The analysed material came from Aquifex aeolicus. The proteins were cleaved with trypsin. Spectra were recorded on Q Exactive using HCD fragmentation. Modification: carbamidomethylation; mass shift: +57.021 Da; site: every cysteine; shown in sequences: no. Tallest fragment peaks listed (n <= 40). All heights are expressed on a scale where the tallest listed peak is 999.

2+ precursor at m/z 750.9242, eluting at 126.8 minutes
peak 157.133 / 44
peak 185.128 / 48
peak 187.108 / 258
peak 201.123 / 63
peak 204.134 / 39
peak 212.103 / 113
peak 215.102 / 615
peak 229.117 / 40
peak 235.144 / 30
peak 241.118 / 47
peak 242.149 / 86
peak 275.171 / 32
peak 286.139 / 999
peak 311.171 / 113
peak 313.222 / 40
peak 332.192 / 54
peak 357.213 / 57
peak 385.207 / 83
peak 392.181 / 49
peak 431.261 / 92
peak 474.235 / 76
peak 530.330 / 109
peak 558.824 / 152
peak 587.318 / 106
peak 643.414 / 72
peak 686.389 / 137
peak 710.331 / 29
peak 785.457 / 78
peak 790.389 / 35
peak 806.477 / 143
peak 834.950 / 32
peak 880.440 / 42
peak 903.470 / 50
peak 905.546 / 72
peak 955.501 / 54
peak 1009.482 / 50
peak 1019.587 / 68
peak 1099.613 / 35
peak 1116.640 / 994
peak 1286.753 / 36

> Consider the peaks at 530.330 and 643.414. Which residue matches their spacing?
The two peaks differ by 113.084; this matches leucine or isoleucine (L/I), residue mass 113.084.

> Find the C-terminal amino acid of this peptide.
It is lysine (K).

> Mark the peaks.
y2 at 275.171 | y3 at 332.192 | y4 at 431.261 | y5 at 530.330 | y6 at 643.414 | y7 at 806.477 | y8 at 905.546 | y9 at 1019.587 | y10 at 1116.640 | y10++ at 558.824 | y12 at 1286.753 | b2 at 215.102 | b3 at 286.139 | b4 at 385.207 | y10-NH3 at 1099.613 | a2 at 187.108 | a4 at 357.213 | internal-PN at 212.103 | internal-VPN at 311.171 | internal-PNVY at 474.235 | internal-PNVYI at 587.318 | internal-PNVYIV at 686.389

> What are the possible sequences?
{"DVAVPNVYIVVGQK": "99%"}

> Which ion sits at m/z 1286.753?
m/z 1286.753, ion y12, the last 12 residues (AVPNVYIVVGQK), charge 1+.

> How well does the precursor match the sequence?
Referenced to the computed m/z of 750.9247, the error is -0.6 ppm.

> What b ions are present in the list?
b2, b3 and b4.